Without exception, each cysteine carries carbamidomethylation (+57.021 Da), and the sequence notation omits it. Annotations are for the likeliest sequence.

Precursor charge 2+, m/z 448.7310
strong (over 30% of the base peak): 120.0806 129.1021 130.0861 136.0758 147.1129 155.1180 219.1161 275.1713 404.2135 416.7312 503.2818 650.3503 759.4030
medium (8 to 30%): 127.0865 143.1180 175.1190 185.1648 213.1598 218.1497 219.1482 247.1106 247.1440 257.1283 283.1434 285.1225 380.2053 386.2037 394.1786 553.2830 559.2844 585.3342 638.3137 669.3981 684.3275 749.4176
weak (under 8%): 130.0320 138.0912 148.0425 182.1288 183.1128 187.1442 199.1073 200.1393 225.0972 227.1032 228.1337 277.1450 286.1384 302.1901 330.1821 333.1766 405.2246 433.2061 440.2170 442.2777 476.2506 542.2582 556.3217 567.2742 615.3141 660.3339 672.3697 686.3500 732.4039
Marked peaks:
219.1161,a2+
650.3503,y6+
129.1021,y1-H2O+
147.1129,y1+
120.0806,immonium F
275.1713,y3+
404.2135,y4+
130.0861,y1-NH3+
503.2818,y5+
416.7312,parent-CH4SO++
386.2037,y4-H2O+
247.1106,b2+
749.4176,y7+
218.1497,y2+
219.1482,int VF-CO
247.1440,int VF
394.1786,b3+
330.1821,b3-CH4SO+
286.1384,int VEG
183.1128,b2-CH4SO+
200.1393,y2-H2O+
433.2061,int FVEG
615.3141,b6-CH4SO+
440.2170,parent-NH3++
686.3500,b7-CH4SO+
Top hit: M[Oxidation]VFVEGAK
How sure: confident, 99%
Modifications: oxidation on M1
Chemical formula: C40H65N9O12S
Calculated mass: 895.4473 Da
Intensity explained: 59%
Bond coverage: 7 of 7
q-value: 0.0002
Neutral mass: 895.447 Da
Order not shown by the fragments: none

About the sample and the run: Sample conditions: organism: Metallosphaera javensis; material: whole cells; treatment: none (host monoculture). Digestion was done with trypsin. MS instrument: Orbitrap Exploris 480 | fragmentation: HCD.